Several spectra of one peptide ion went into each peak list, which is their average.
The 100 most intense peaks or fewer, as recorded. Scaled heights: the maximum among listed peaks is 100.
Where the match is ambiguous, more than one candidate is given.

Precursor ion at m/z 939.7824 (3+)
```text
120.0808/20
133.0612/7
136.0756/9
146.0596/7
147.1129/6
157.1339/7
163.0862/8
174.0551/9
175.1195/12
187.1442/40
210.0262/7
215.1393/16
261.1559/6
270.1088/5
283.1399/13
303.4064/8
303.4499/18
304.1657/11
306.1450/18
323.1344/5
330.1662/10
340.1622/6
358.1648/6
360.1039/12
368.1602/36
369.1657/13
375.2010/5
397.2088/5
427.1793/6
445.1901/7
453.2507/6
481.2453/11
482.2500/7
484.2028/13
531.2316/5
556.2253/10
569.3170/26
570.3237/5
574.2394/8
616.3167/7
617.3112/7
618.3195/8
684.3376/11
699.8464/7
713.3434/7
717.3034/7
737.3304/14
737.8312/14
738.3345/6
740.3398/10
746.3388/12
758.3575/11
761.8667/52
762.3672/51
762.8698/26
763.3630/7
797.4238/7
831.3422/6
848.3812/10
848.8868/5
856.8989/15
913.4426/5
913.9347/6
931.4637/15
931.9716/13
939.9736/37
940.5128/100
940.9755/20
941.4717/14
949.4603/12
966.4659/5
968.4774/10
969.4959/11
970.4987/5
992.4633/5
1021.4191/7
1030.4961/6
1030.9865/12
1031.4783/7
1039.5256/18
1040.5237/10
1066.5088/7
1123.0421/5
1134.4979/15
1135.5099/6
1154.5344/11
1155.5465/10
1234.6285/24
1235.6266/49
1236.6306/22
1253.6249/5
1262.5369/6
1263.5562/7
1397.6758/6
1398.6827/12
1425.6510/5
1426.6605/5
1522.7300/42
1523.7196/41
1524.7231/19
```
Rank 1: TLDDELAYALW[+3.9949]PGDVDAGNIDGSIHR
Certainty: almost certain, 99%
Modifications: oxidation to kynurenine on W11
Elemental formula: C122H185N33O44
Monoisotopic mass: 2816.3253 Da
Bond coverage: 17 of 25
Order taken from the database: T1-L2, L6-A7, Y8-A9, G13-D14, G18-N19, G22-H25
Fragment annotation:
immonium Y 136.08
y1 175.12
a2 187.14
b2 215.14
internal-PGD 270.11
internal-LW[+3.9949] 304.17
internal-AYA 306.15
b3 330.17
internal-DEL 358.16
internal-DDE 360.10
internal-ALW[+3.9949] 375.20
b4-H2O 427.18
b4 445.19
internal-PGDVD 484.20
b5-H2O 556.23
y5 569.32
y5 iso1 570.32
b5 574.24
y12-H2O^2 618.32
y6 684.34
y14^2 713.34
b7-H2O 740.34
b7 758.36
y15^2 761.87
y15^2 iso1 762.37
y15^2 iso2 762.87
y15^2 iso3 763.36
y7 797.42
y16-NH3^2 848.38
y16-NH3^2 iso1 848.89
y16^2 856.90
y17^2 913.44
y17^2 iso1 913.93
y9 968.48
y9 iso1 969.50
y9 iso2 970.50
b9 992.46
y19^2 1030.50
y19^2 iso1 1030.99
y19^2 iso2 1031.48
y10 1039.53
y10 iso1 1040.52
y11 1154.53
y11 iso1 1155.55
y12-H2O 1235.63
y12-H2O iso1 1236.63
y12 1253.62
y14 1425.65
y14 iso1 1426.66
y15 1522.73
y15 iso1 1523.72
y15 iso2 1524.72

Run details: Sample: Escherichia coli. These are HCD spectra.